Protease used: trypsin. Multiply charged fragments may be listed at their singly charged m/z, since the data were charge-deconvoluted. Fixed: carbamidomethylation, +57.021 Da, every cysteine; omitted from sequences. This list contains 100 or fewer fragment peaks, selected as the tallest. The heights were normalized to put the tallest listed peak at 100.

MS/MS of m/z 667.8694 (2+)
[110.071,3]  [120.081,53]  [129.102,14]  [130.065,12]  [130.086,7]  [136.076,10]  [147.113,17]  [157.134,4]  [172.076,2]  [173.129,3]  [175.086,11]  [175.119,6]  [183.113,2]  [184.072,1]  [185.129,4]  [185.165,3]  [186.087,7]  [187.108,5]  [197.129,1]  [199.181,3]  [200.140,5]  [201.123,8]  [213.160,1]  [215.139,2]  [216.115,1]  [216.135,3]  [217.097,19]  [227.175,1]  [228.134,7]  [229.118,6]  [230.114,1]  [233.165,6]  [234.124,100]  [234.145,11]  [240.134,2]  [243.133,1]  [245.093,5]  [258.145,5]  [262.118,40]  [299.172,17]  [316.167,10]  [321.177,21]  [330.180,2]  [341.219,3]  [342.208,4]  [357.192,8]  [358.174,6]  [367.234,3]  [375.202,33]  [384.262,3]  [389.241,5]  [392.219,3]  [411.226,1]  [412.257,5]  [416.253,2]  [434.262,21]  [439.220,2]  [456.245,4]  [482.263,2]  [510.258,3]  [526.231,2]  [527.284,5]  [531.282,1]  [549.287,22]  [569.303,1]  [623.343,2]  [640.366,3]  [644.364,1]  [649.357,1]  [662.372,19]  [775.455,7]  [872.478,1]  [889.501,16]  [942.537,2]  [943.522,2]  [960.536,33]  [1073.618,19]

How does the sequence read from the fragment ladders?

The precursor, m/z 667.8694 with charge state 2+, has neutral mass 1333.724 Da.

We read the y series from the C-terminus, starting from water plus a proton (19.018):
y1 147.113: +128.095 = K
y2 234.145: +87.032 = S
y3 321.177: +87.032 = S
y4 434.262: +113.085 = L/I
y5 549.287: +115.025 = D
y6 662.372: +113.085 = L/I
y7 775.455: +113.083 = L/I
y8 889.501: +114.046 = N
y9 960.536: +71.035 = A
y10 1073.618: +113.082 = L/I
What remains between the final y ion and the whole peptide (MH+)? 261.11 = a mass that would fit F + N

b ladder, starting at 1.007 for a proton, read from the N-terminus:
b2 262.118: +261.111 = a mass that would fit F + N
b3 375.202: +113.084 = L/I

What the steps support is [gap 261.111]LANLLDLSSK; they leave the rest open. Leu and Ile weigh the same, so both are written L.

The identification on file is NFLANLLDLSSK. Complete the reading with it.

261.111 Da is NF, whose residues add up to 261.111.
Its calculated mass is 1333.724 Da, and the precursor gives 1333.724.

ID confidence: near certain, 99%
Ions assigned: 147.11 = y1 +K, 234.15 = y2 +S, 321.18 = y3 +S, 434.26 = y4 +L, 549.29 = y5 +D, 662.37 = y6 +L, 775.46 = y7 +L, 889.50 = y8 +N, 960.54 = y9 +A, 1073.62 = y10 +L, 262.12 = b2 +NF, 375.20 = b3 +L, 129.10 = y1-H2O, 130.09 = y1-NH3, 216.14 = y2-H2O, 416.25 = y4-H2O, 531.28 = y5-H2O, 644.36 = y6-H2O, 872.48 = y8-NH3, 245.09 = b2-NH3, 357.19 = b3-H2O, 358.17 = b3-NH3, 234.12 = a2, 157.13 = internal LA-CO, 173.13 = internal LS-CO, 183.11 = internal LS-H2O, 185.13 = internal LA, 186.09 = internal AN, 199.18 = internal LL-CO, 200.14 = internal NL-CO, 201.12 = internal LS, 227.18 = internal LL, 228.13 = internal NL, 229.12 = internal LD, 299.17 = internal LAN, 341.22 = internal NLL, 412.26 = internal LANL, 456.25 = internal NLLD, 120.08 = imm. F